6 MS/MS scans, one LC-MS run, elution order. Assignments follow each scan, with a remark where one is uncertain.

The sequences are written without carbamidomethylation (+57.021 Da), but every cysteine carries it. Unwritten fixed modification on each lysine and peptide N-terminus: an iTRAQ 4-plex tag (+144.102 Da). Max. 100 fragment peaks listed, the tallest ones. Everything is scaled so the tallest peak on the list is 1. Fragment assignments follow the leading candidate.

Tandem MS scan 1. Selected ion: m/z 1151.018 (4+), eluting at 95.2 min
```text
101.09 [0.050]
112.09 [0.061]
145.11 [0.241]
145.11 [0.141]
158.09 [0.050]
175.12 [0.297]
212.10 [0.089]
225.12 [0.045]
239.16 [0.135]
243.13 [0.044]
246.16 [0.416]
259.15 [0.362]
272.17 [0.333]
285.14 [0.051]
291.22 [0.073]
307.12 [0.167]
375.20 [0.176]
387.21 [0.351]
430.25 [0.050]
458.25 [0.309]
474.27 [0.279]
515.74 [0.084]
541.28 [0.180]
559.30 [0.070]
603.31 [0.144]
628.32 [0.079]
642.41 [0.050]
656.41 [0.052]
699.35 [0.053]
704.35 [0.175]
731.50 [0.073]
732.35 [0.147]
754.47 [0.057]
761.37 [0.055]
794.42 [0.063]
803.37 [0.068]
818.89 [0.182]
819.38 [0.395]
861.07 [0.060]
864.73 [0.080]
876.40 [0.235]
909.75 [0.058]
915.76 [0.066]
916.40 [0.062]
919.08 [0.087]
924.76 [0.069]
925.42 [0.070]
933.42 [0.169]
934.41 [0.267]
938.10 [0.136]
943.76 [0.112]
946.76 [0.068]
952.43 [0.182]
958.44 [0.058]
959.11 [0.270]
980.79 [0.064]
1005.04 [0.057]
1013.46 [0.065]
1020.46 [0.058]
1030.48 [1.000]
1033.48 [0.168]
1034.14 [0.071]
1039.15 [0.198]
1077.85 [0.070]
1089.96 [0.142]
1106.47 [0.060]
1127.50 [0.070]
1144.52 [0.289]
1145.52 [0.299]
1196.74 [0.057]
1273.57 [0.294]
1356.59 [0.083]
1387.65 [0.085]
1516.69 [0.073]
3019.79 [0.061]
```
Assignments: y1 at 175.12, y2 at 246.16, y3 at 375.20, y4 at 474.27, y5 at 603.31, y6 at 732.35, y7 at 819.38, y8 at 933.42, y9 at 1030.48, y9++ at 515.74, y10 at 1144.52, y11 at 1273.57, b1 at 259.15, b2 at 387.21, b3 at 458.25, b4 at 559.30, b9 at 1020.46, b11++ at 704.35, b12++ at 761.37, b13++ at 818.89, b14++ at 876.40, y1-NH3 at 158.09, y8-NH3 at 916.40, y9-NH3 at 1013.46, y10-NH3 at 1127.50, b4-H2O at 541.28, b5-H2O at 628.32, b6-H2O at 699.35, b18-H3PO4++ at 1089.96, a3 at 430.25, internal NP at 212.10, internal IE-H2O at 225.12, internal IE at 243.13, imm(R-NH3) at 112.09, intact tag at 145.11, y10 13C at 1145.52
Likeliest peptide: NQATSASSEKDNDDDQS(+79.97)DKGTYTIELENPNSEEVEAR at M+2
Est. probability: 80%
Next best: NQATSASSEKDNDDDQSDKGTYT(+79.97)IELENPNSEEVEAR at M+2 5%; NQATSASSEKDNDDDQSDKGT(+79.97)YTIELENPNSEEVEAR at M+2 5%
The doubt is over which residue is modified.
Taxon: Mus musculus
Observed mass: 4600.043 Da (M+2 peak)

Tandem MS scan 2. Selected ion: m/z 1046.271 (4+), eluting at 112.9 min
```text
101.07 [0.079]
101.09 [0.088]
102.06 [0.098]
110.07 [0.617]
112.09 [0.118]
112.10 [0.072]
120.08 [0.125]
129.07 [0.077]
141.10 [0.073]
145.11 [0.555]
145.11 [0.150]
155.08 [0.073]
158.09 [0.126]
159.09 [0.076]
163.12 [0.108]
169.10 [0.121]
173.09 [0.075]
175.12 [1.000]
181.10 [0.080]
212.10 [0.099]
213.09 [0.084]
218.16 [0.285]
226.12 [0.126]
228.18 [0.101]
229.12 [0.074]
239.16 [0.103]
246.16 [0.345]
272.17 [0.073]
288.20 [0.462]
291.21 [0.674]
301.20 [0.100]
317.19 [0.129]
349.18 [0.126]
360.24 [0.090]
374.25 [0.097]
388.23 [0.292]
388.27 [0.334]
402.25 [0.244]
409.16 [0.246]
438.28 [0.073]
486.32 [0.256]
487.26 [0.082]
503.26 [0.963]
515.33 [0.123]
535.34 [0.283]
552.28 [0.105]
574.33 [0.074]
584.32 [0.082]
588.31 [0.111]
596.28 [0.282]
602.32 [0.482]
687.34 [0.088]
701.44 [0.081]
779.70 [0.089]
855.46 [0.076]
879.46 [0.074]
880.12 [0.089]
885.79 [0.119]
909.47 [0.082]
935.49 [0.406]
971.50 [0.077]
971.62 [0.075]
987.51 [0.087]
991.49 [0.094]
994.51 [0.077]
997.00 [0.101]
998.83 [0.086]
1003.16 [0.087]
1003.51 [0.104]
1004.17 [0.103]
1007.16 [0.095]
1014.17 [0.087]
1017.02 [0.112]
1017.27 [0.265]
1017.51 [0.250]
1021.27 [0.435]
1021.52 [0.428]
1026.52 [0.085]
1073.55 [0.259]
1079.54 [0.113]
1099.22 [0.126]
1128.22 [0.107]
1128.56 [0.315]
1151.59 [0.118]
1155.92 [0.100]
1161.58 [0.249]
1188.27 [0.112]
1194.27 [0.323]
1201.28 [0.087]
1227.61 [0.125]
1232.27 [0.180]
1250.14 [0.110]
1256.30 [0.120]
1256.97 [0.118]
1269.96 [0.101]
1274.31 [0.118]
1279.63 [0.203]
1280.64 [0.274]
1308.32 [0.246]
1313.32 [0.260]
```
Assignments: y1 at 175.12, y2 at 288.20, y4 at 515.33, y6 at 701.44, y9 at 1073.55, b1 at 246.16, b2 at 317.19, b3 at 388.23, b4 at 503.26, b5 at 602.32, b21++ at 1280.64, y1-NH3 at 158.09, y20-NH3++ at 1250.14, b5-H2O at 584.32, a1 at 218.16, a3 at 360.24, a5 at 574.33, precursor-H3PO4++++ at 1021.27, internal PGA at 226.12, imm(Q) at 101.07, imm(E) at 102.06, imm(R-NH3) at 112.09, intact tag at 145.11, precursor-H3PO4++++ 13C at 1021.52
Likeliest peptide: TAADVVS(+79.97)PGANSVDRLQRPKEESSEDENEVSNILR at M+2
Est. probability: 80%
Next best: TAADVVS(+79.97)PGAN(+0.98)SVDRLQRPKEESSEDENEVSNILR at M+1 5%
The extra dalton could be deamidation or an isotope peak.
Taxon: Mus musculus
Observed mass: 4181.055 Da (M+2 peak)

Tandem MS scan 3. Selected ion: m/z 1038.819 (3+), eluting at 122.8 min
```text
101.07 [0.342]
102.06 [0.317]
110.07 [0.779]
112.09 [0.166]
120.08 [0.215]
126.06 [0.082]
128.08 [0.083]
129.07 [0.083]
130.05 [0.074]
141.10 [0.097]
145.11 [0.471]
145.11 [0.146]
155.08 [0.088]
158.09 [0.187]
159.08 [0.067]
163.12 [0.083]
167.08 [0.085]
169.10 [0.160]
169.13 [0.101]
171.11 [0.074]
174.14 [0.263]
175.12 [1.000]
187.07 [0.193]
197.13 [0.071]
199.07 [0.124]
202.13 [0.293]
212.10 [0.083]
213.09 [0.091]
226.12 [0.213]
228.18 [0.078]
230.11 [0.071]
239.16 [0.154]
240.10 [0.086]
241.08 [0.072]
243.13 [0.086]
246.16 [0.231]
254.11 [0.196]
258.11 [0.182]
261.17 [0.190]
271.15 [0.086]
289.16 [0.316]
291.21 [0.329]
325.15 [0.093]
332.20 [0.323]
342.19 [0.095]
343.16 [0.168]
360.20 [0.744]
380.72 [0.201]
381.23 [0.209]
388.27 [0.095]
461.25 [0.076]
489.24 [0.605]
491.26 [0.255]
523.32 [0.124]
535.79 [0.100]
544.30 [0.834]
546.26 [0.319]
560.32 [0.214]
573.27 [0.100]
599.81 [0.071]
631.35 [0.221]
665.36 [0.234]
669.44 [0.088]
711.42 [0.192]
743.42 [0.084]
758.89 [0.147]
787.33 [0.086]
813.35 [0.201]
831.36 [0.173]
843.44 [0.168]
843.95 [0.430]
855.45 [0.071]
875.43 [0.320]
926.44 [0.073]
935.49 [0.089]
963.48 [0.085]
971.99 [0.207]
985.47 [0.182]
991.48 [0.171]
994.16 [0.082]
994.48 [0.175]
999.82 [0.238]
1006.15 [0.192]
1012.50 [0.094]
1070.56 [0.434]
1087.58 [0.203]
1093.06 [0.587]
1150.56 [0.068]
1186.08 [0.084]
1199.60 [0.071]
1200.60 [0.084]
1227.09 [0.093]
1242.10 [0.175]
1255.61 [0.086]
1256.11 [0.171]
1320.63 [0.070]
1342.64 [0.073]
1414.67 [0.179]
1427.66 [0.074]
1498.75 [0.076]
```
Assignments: y1 at 175.12, y2 at 246.16, y5 at 491.26, y7++ at 380.72, y10 at 1087.58, y10++ at 544.30, y12++ at 665.36, y16++ at 843.44, y18++ at 971.99, y20++ at 1093.06, y21++ at 1150.56, b1 at 202.13, b2 at 289.16, b3 at 360.20, b4 at 489.24, b5 at 546.26, y1-NH3 at 158.09, y7-NH3 at 743.42, y10-NH3 at 1070.56, y10-NH3++ at 535.79, y11-NH3 at 1199.60, y11-H2O++ at 599.81, y14-NH3 at 1498.75, y18-NH3++ at 963.48, b2-H2O at 271.15, b3-H2O at 342.19, b8-H3PO4 at 831.36, a1 at 174.14, a2 at 261.17, a3 at 332.20, a4 at 461.25, internal SA at 159.08, internal GL at 171.11, internal EG at 187.07, internal EQ-CO at 230.11, internal EQ-H2O at 240.10, internal LE at 243.13, internal EQ at 258.11, imm(Q) at 101.07, imm(E) at 102.06, imm(R-NH3) at 112.09, intact tag at 145.11, y7++ 13C at 381.23, y16++ 13C at 843.95, y11-NH3 13C at 1200.60
Likeliest peptide: GSAEGTS(+79.97)DLEQEGLGEIEPTEIRGSTAR at M+1
Est. probability: 55%
Next best: GSAEGT(+79.97)SDLEQEGLGEIEPTEIRGSTAR at M+1 45%
The doubt is over which residue is modified.
Taxon: Mus musculus
Observed mass: 3113.435 Da (M+1 peak)

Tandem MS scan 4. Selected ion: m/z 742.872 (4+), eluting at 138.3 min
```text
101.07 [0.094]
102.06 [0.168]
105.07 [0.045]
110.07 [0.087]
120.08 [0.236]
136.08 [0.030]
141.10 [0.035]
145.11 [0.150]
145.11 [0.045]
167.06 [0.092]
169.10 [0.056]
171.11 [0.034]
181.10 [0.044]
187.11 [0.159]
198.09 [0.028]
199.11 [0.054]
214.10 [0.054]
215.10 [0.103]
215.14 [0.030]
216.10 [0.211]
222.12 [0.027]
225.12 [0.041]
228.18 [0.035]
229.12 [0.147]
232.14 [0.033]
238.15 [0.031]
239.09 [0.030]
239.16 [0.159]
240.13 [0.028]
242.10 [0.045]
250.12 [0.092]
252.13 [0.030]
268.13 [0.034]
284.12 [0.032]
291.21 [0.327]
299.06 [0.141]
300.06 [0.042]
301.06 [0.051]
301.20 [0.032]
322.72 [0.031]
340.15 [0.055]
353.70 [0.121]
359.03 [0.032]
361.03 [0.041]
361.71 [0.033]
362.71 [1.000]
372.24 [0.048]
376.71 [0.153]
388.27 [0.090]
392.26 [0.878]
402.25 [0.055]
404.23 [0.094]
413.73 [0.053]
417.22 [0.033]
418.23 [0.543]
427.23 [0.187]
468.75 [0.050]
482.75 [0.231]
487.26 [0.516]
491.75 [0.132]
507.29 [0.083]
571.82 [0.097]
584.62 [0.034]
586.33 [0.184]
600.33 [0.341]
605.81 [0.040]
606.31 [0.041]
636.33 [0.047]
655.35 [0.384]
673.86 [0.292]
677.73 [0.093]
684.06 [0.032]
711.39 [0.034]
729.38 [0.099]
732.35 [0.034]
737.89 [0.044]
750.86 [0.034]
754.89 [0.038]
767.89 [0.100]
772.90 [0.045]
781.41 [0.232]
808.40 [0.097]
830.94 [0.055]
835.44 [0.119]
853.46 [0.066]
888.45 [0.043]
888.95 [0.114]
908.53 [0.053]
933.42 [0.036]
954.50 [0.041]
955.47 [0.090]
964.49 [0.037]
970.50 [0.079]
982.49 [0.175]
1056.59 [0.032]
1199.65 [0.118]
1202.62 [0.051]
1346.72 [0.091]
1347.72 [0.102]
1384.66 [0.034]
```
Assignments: y1 at 291.21, y2 at 392.26, y3 at 507.29, y4 at 636.33, y5 at 908.53, y7++ at 571.82, y8 at 1199.65, y8++ at 600.33, y9 at 1346.72, y9++ at 673.86, y10++ at 737.89, y11++ at 781.41, y12++ at 830.94, y13++ at 888.45, b3 at 372.24, b4 at 487.26, b5 at 586.33, y10-NH3++ at 729.38, y11-NH3++ at 772.90, b6-H3PO4 at 655.35, b8-H3PO4 at 853.46, b8-H2O at 933.42, b9-H3PO4 at 982.49, imm(Q) at 101.07, imm(E) at 102.06, imm(F) at 120.08, intact tag at 145.11, y9 13C at 1347.72
Likeliest peptide: LGGDVS(+79.97)PTQ(+0.98)IDVSQFGSFKEDTK
Est. probability: 85%
Calculated mass: 2967.4480 Da
Taxon: Mus musculus
Observed mass: 2967.459 Da
Order taken from the database: L1-G3, S6-I10, S17-F18

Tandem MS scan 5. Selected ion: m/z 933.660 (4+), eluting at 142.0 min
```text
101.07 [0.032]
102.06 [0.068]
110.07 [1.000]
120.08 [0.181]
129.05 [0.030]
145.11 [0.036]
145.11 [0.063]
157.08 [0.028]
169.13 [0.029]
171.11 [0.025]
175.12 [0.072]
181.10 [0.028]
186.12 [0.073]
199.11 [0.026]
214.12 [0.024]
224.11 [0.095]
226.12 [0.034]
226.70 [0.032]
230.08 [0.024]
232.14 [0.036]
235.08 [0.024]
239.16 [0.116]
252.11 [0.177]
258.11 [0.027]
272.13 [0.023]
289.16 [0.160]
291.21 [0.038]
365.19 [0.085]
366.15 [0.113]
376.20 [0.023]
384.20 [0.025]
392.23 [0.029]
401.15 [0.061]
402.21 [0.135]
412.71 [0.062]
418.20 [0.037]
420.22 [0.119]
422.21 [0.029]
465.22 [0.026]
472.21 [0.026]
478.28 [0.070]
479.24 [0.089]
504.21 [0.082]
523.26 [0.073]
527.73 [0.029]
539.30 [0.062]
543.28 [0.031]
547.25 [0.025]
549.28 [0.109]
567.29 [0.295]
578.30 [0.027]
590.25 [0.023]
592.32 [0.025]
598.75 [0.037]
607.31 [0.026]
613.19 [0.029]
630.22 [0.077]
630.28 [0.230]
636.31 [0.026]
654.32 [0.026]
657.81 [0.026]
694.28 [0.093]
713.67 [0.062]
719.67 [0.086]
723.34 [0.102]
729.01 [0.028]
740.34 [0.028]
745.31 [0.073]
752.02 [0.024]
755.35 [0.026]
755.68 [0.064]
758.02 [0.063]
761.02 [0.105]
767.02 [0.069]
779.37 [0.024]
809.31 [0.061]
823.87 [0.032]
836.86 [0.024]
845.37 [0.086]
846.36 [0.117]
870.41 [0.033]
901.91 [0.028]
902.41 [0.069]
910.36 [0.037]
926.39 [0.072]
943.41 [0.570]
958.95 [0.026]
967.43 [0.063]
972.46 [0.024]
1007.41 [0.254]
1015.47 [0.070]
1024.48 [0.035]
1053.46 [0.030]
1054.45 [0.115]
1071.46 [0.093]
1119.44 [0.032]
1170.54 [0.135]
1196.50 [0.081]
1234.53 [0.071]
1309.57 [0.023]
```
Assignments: y1 at 175.12, y2 at 289.16, y3 at 418.20, y4 at 547.25, y5 at 694.28, y6 at 809.31, y7 at 910.36, y8 at 1007.41, y8++ at 504.21, y10 at 1234.53, b1 at 232.14, b3 at 420.22, b4 at 567.29, b5 at 654.32, y2-NH3 at 272.13, y5-CH4SO at 630.28, y6-CH4SO at 745.31, y7-CH4SO at 846.36, y8-CH4SO at 943.41, y8-CH4SO++ at 472.21, y10-CH4SO at 1170.54, b3-H2O at 402.21, b4-H2O at 549.28, b5-H2O at 636.31, b6-H3PO4 at 723.34, b7-H3PO4 at 870.41, b18-H3PO4++ at 1024.48, a3 at 392.23, a4 at 539.30, internal GGH at 252.11, internal NHL at 365.19, internal GGHN at 366.15, internal NHLI at 478.28, imm(Q) at 101.07, imm(E) at 102.06, imm(H) at 110.07, imm(F) at 120.08, intact tag at 145.11
Likeliest peptide: SSTFSS(+79.97)FDNDIENHLIGGHNVVQPTDM(+15.99)EENR at M+2
Est. probability: 55%
Next best: SSTFSS(+79.97)FDNDIENHLIGGHN(+0.98)VVQPTDM(+15.99)EENR at M+1 20%; SSTFSS(+79.97)FDNDIEN(+0.98)HLIGGHNVVQPTDM(+15.99)EENR at M+1 10%; SSTFSS(+79.97)FDN(+0.98)DIENHLIGGHNVVQPTDM(+15.99)EENR at M+1 5%
The extra dalton could be deamidation or an isotope peak.
Taxon: Mus musculus
Observed mass: 3730.611 Da (M+2 peak)

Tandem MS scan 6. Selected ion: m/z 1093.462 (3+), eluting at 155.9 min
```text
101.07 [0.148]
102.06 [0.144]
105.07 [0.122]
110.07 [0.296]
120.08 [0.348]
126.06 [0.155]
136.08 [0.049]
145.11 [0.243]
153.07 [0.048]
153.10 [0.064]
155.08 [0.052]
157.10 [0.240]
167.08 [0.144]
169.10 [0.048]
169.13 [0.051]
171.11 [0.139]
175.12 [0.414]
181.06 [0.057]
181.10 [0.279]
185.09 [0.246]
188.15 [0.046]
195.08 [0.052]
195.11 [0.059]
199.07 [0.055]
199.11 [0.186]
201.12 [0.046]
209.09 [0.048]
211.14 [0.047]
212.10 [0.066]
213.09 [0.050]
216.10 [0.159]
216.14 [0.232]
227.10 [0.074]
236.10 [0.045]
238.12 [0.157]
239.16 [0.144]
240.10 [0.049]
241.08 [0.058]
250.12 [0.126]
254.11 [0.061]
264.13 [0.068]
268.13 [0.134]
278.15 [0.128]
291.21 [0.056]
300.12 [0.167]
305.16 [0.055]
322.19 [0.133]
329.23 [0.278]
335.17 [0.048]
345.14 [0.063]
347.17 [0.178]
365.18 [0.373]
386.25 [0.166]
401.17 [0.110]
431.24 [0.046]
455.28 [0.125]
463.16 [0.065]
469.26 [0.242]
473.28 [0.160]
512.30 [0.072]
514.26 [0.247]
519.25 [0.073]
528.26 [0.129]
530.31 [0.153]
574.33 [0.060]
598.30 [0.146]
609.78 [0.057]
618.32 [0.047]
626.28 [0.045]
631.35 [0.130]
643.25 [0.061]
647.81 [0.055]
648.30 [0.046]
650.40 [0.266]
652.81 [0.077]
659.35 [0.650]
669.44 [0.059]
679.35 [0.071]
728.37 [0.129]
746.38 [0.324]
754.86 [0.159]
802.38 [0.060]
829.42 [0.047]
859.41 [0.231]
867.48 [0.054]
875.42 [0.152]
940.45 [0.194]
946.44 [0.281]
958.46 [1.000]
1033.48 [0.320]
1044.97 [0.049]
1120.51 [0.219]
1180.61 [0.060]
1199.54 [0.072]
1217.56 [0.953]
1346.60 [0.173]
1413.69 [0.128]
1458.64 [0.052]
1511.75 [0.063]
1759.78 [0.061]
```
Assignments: y1 at 175.12, y2 at 322.19, y3 at 469.26, y4 at 598.30, y6 at 802.38, y7 at 859.41, y8 at 946.44, y9 at 1033.48, y10 at 1120.51, y11 at 1217.56, y12 at 1346.60, y16 at 1759.78, b1 at 216.14, b2 at 329.23, b3 at 386.25, b4 at 473.28, b5 at 530.31, b6 at 659.35, b7 at 746.38, b8 at 875.42, y2-NH3 at 305.16, y11-H2O at 1199.54, b4-H2O at 455.28, b5-H2O at 512.30, b7-H2O at 728.37, b9-H3PO4 at 958.46, a1 at 188.15, a6 at 631.35, internal PS-CO at 157.10, internal PS-H2O at 167.08, internal IG at 171.11, internal PT-H2O at 181.10, internal PS at 185.09, internal PP at 195.11, internal PT at 199.11, internal EP-H2O at 209.09, internal SQ at 216.10, internal EP at 227.10, internal SQE at 345.14, internal EPSS at 401.17, internal T(+79.97)PPS at 463.16, imm(Q) at 101.07, imm(E) at 102.06, imm(F) at 120.08, intact tag at 145.11
Likeliest peptide: AIGSGESET(+79.97)PPST(+79.97)PTSQEPSSSGGFEFFR at M+1
Est. probability: 65%
Next best: AIGSGESET(+79.97)PPS(+79.97)TPTSQEPSSSGGFEFFR at M+1 20%; AIGSGESET(+79.97)PPSTPTS(+79.97)QEPSSSGGFEFFR at M+1 5%; AIGSGESET(+79.97)PPSTPT(+79.97)SQEPSSSGGFEFFR at M+1 5%
The doubt is over which residue is modified.
Taxon: Mus musculus
Observed mass: 3277.364 Da (M+1 peak)

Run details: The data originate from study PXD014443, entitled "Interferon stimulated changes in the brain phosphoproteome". Sample organism: Mus musculus. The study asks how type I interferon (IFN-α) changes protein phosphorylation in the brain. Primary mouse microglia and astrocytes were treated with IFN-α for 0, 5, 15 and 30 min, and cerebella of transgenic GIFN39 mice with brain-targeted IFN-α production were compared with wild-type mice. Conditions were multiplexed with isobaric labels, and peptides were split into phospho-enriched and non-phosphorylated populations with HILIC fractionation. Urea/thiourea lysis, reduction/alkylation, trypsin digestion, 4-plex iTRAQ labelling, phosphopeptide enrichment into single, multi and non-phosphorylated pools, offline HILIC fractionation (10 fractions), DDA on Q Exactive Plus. Sample details: material: primary astrocytes; extract: singly phosphorylated peptides; fraction: 2. Digested with trypsin.